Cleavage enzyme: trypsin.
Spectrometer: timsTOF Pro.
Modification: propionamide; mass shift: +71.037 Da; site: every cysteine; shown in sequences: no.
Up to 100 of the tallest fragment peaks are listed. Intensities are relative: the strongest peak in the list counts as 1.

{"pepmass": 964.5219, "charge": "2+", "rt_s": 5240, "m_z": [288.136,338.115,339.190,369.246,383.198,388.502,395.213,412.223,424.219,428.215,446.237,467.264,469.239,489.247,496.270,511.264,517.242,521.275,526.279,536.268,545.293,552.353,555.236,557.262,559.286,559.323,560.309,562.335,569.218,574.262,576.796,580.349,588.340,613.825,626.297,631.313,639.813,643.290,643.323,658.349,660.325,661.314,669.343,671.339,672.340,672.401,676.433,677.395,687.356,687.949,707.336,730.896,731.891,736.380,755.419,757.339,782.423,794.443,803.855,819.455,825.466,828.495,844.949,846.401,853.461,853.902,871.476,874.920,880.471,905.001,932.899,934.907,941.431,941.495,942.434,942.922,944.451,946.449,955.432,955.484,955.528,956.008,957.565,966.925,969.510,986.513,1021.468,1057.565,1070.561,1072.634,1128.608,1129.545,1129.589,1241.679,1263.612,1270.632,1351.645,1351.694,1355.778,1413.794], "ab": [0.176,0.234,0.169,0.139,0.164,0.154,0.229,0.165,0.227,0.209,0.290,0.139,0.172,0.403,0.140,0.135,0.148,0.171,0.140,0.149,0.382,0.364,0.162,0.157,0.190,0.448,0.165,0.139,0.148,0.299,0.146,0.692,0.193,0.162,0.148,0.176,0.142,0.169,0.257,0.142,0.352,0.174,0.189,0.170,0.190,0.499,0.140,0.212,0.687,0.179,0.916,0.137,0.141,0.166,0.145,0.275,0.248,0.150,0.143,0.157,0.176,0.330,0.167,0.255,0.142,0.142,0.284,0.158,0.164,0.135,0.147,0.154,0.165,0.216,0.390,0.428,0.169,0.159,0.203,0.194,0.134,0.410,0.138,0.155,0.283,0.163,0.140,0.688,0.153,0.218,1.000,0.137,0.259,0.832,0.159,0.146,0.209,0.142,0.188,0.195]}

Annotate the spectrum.
  446.24 y4
  559.32 y5 +L
  672.40 y6 +L
  828.50 y8 +GV
  1057.57 y10 +ND
  1128.61 y11 +A
  1241.68 y12 +L
  517.24 b5
  574.26 b6 +G
  687.36 b7 +I
  871.48 b9 +LA
  669.34 b7-H2O
  782.42 b8-H2O
  853.46 b9-H2O
  1351.69 b14-H2O
  489.25 a5
  955.53 precursor-H2O²⁺
  956.01 precursor-NH3²⁺

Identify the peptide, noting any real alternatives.
AGTCLGILANDGVLLAAER (99%)